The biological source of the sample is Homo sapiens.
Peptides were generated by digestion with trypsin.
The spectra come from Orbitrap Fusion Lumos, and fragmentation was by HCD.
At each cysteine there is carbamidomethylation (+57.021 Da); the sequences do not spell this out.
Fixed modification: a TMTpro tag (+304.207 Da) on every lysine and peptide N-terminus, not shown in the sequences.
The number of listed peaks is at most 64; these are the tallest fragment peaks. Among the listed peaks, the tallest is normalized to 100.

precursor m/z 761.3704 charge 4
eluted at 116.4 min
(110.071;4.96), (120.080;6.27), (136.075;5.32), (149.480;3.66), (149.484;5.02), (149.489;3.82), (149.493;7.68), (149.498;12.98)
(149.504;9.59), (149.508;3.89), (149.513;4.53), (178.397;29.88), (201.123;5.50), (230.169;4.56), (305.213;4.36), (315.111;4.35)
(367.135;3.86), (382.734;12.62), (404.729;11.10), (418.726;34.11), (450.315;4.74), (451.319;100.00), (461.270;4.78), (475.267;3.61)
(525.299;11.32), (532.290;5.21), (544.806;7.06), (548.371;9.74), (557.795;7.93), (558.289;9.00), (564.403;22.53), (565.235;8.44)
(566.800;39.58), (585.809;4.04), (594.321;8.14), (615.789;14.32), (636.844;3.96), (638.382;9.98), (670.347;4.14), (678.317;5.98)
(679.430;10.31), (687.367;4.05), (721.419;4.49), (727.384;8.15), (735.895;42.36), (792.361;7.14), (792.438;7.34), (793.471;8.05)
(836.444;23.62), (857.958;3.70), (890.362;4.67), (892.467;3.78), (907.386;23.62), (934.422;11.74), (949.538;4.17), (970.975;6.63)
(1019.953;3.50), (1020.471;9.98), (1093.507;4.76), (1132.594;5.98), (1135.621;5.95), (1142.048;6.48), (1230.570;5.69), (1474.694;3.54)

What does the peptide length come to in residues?
Residues: 21.

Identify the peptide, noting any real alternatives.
{"GYLT(+79.97)DLNS(+79.97)MIPTHGGDINDIK": "99%"}

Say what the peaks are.
y1 451.319, y11++ 735.895, b5-H3PO4 836.444, y2 564.403, b5 934.422, b2 525.299, y3 679.430, b3 638.382, internal PTHGGD 565.235, y11-NH3++ 727.384, y4 793.471, y12++ 792.438, y8 1135.621, b8-H3PO4 1230.570, imm Y 136.075, imm H 110.071, b4-H3PO4 721.419, whole tag 305.213, b6-H3PO4 949.538, y10++ 687.367, y9++ 636.844, internal HGGD 367.135, y14-H3PO4++ 892.467, y13++ 857.958, b10-H3PO4 1474.694

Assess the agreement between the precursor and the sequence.
Expected m/z 761.3690; deviation +1.9 ppm.

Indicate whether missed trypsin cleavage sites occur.
None present.

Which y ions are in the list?
y1, y2, y3, y4, y8, y9, y10, y11, y12 and y13.